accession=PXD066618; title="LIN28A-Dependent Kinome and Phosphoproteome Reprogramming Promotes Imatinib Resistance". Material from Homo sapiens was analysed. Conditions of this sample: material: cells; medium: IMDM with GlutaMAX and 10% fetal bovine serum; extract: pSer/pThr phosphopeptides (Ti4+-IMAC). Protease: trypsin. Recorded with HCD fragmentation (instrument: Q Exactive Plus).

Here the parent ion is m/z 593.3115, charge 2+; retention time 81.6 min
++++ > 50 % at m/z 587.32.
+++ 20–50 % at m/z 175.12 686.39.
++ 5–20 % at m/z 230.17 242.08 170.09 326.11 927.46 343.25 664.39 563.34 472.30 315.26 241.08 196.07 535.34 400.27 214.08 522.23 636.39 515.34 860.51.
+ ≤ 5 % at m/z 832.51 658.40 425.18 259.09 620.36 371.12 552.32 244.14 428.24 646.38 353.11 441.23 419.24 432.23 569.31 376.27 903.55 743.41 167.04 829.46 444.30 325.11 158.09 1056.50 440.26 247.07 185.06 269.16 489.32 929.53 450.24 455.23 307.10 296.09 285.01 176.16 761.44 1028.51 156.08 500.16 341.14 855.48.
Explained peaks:
* 158.09 = y(1)-NH3
* 175.12 = y(1)
* 230.17 = tag ion
* 315.26 = a(1)
* 326.11 = y(2)
* 343.25 = b(1)
* 400.27 = b(2)
* 425.18 = y(3)
* 522.23 = y(4)
* 535.34 = a(3)
* 563.34 = b(3)
* 636.39 = a(4)
* 646.38 = b(4)-H2O
* 664.39 = b(4)
* 761.44 = b(5)
* 832.51 = a(6)
* 860.51 = b(6)
Likeliest peptide: (+229.16)-LGYTPVC(+47.98)R 90%
Modifications: a TMT 6/10/11-plex tag on the N-terminus and trioxidation on C7 | Elemental formula: C48[13C]4H85N12[15N]O16S | Calculated mass: 1184.6062 Da | Mass error: +1.9 ppm | Matched intensity: 37% | Bond coverage: 7 of 7 | Taxon: Homo sapiens | Precursor neutral mass: 1184.608 Da